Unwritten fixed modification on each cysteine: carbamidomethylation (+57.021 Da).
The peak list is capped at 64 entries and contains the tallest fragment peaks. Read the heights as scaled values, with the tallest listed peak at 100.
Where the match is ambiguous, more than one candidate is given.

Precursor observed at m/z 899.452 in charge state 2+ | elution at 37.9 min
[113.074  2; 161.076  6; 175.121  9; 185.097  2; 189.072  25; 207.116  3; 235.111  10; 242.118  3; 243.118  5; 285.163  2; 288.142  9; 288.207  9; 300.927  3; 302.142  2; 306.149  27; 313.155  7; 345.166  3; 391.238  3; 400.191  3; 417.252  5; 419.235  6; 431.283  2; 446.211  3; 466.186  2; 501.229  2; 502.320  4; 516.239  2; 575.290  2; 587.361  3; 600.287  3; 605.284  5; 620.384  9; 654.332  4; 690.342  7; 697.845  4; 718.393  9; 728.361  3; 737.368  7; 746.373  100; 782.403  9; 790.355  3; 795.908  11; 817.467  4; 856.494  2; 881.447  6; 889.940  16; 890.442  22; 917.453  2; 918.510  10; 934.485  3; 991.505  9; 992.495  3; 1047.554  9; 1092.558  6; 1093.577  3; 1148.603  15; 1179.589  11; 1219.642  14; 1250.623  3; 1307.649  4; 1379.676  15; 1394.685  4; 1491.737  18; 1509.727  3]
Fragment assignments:
175.121: y1 +R
502.320: y4 +AQK
718.393: y6 +SE
817.467: y7 +V
918.510: y8 +T
1047.554: y9 +E
1148.603: y10 +T
1219.642: y11 +A
1379.676: y12 +C
690.342: y12 2+
782.403: y14 2+ +AL
235.111: b2 +AY
306.149: b3 +A
419.235: b4 +L
207.116: a2
391.238: a4
890.442: p-H2O 2+
345.166: int(ALC)
446.211: int(LCAT)
Best candidate: AYALCATETVSEAQKR
Conf.: 0.99
Modified residues: only the fixed ones | Formula: C75H124N22O27S | Monoisotopic mass: 1796.8727 Da | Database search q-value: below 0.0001 | From protein: 33 kDa chaperonin (hslO, A0A5F0MN35) | Position in protein: 17-32 | Protein's organism: Carnobacterium divergens | Observed mass: 1796.889 Da

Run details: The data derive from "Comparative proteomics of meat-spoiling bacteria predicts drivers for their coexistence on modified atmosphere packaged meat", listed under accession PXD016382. Experimental condition: material: bacterial cells; medium: meat simulation medium; time: exponential growth phase. The digestion used trypsin. Fragmentation was carried out by HCD, with Q Exactive HF-X as the instrument.